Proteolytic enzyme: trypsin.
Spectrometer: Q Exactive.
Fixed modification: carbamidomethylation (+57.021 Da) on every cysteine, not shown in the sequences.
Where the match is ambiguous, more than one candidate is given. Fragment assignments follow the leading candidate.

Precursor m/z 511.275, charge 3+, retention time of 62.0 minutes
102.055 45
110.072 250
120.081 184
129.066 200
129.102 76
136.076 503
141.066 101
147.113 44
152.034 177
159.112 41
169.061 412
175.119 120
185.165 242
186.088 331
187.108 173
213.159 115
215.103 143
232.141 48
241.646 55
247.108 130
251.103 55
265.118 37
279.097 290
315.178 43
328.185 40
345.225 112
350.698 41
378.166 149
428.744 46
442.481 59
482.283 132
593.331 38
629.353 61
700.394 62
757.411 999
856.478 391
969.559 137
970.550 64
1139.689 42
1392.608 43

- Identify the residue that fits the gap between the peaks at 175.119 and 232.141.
  For a gap of 57.022, the match is glycine (G), with residue mass 57.021.

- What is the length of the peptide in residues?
  A total of 14 residues.

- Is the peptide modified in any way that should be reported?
  No.

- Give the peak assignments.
  y1 175.119 | y2 232.141 | y3 345.225 | y4 482.283 | y4^2 241.646 | y5 629.353 | y5^2 315.178 | y6 700.394 | y6^2 350.698 | y7 757.411 | y8 856.478 | y8^2 428.744 | y9 969.559 | b2 186.088 | b2-NH3 169.061 | internal-GA 129.066 | internal-VL-CO 185.165 | internal-DV-CO 187.108 | internal-VL 213.159 | internal-DV 215.103 | internal-YD-CO 251.103 | internal-YD 279.097 | internal-DVL 328.185 | internal-YDV 378.166 | immonium H 110.072 | immonium F 120.081 | immonium Y 136.076

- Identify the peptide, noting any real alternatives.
  GQYDVLVGAFHLGR (very strong, 99%)